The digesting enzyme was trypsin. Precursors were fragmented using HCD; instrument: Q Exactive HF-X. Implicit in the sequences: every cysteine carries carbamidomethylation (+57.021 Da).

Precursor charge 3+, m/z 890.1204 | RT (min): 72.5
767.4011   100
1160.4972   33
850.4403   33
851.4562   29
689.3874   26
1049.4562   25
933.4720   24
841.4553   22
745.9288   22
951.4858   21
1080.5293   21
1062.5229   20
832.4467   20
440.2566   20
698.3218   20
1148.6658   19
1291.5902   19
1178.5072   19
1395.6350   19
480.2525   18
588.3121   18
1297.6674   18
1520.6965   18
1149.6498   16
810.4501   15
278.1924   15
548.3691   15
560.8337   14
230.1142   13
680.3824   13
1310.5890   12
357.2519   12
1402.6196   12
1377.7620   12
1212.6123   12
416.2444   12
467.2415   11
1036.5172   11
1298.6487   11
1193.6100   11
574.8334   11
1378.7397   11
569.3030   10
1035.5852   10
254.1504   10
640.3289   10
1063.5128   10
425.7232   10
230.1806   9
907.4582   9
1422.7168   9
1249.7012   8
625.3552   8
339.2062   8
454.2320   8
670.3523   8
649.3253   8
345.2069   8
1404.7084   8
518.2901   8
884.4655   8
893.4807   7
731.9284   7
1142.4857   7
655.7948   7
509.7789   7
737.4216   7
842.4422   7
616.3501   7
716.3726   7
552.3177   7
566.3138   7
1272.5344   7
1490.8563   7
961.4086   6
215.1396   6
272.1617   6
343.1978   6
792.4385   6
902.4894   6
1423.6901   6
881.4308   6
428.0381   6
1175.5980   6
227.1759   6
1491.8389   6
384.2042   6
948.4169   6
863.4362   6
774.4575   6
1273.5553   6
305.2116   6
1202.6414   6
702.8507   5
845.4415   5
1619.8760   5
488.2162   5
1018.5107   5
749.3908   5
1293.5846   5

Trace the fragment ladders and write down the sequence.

The precursor sits at m/z 890.1204 with charge 3+, so the neutral mass is 2667.339 Da.

y series, C-terminal residue first, counted from water plus a proton (19.018):
y 339.2062: +320.1884 = a gap (residues unknown)
y 440.2566: +101.0504 = T
y 569.3030: +129.0464 = E
y 670.3523: +101.0493 = T
y 767.4011: +97.0488 = P
y 948.4169: +181.0158 = T(+79.97)
y 1049.4562: +101.0393 = T
y 1178.5072: +129.0510 = E
y 1291.5902: +113.0830 = L/I
y 1520.6965: +229.1063 = a gap consistent with Q + T
What remains between the final y ion and the whole peptide (MH+)? 1147.65 = a gap (residues unknown)

b series | from N-terminus | start H+ (1.007):
b 230.1806: +229.1733 = a gap (residues unknown)
b 345.2069: +115.0263 = D
b 416.2444: +71.0375 = A
b 548.3691: +132.1247 = K(+4.03)
b 774.4575: +226.0884 = a gap consistent with E + P
b 1035.5852: +261.1277 = a gap consistent with F + N
b 1148.6658: +113.0806 = L/I
b 1249.7012: +101.0354 = T
b 1377.7620: +128.0608 = Q
b 1490.8563: +113.0943 = L/I

Reading, N- to C-terminus: <gap 229.1733>DAK[+4.0251]<gap 226.0884><gap 261.1277>LTQLETT[+79.9663]PTET<gap 320.1884> (unresolved stretches are given as masses). L is written for L/I.

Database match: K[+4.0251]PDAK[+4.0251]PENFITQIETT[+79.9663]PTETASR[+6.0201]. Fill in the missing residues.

- K[+4.0251]P: calculated 229.173, observed 229.1733
- PE: calculated 226.095, observed 226.0884
- NF: calculated 261.111, observed 261.1277
- ASR[+6.0201]: calculated 320.190, observed 320.1884
The peptide's calculated mass is 2667.334 Da.

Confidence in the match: 99%
Ion assignments:
215.1396 → int(IT)
230.1142 → int(TQ)
230.1806 → b2
339.2062 → y3
343.1978 → int(ITQ)
345.2069 → b3
384.2042 → y7(2+)
416.2444 → b4
425.7232 → y8-H3PO4(2+)
440.2566 → y4
488.2162 → int(PENF)
509.7789 → b9-NH3(2+)
518.2901 → b9(2+)
548.3691 → b5
566.3138 → b10-NH3(2+)
569.3030 → y5
574.8334 → b10(2+)
616.3501 → b11-H2O(2+)
625.3552 → b11(2+)
670.3523 → y6
680.3824 → b12-H2O(2+)
689.3874 → b12(2+)
737.4216 → b13-NH3(2+)
745.9288 → b13(2+)
749.3908 → y7-H2O
767.4011 → y7
774.4575 → b7
810.4501 → b14(2+)
850.4403 → y8-H3PO4
902.4894 → b16-H3PO4(2+)
948.4169 → y8
951.4858 → b16(2+)
1035.5852 → b9
1049.4562 → y9
1080.5293 → y10-H3PO4
1148.6658 → b10
1160.4972 → y10-H2O
1178.5072 → y10
1193.6100 → y11-H3PO4
1249.7012 → b11
1291.5902 → y11
1377.7620 → b12
1402.6196 → y12-NH3
1422.7168 → y13-H3PO4
1490.8563 → b13
1520.6965 → y13
1619.8760 → b14